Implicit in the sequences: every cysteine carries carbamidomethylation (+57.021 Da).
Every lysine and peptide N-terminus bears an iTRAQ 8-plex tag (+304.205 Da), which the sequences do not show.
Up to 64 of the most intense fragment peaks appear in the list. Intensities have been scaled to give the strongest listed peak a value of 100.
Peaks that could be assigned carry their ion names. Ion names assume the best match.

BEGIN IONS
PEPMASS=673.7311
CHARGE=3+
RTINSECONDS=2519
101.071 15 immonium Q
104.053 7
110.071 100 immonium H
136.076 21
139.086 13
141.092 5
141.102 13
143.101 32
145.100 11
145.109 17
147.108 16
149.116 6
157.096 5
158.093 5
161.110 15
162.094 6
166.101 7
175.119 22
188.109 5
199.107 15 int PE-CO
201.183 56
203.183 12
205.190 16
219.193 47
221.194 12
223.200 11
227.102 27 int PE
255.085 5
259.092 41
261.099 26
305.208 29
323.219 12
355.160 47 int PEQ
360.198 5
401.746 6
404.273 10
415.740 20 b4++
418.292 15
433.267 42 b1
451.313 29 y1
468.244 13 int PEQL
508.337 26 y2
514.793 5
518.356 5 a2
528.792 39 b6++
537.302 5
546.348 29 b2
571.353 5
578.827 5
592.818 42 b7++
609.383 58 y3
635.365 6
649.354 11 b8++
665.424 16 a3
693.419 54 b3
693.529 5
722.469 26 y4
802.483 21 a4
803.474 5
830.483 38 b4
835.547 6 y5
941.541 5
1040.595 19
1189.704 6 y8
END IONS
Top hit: QLFHPEQLITGK
Estimated probability: 80%
Runners-up: QIFHPEQLITGK, probability 20%
Mass alone cannot separate the I and L versions.

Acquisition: Proteins were digested with trypsin. Which instrument? Q Exactive.